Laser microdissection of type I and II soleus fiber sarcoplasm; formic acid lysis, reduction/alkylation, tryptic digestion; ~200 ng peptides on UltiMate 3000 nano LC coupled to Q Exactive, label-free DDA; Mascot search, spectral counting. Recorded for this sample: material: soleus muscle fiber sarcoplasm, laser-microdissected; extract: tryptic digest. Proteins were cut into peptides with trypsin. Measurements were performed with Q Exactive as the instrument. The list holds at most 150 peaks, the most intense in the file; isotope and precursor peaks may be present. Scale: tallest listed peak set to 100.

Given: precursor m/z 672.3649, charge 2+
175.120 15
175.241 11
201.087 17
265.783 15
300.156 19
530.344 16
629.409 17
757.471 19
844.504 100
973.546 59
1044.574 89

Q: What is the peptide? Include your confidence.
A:
- ADIAESQVNKLR: 99%

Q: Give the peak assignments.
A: 175.120 y1, 530.344 y4, 629.409 y5, 757.471 y6, 844.504 y7, 973.546 y8, 1044.574 y9, 300.156 b3, 201.087 internal AE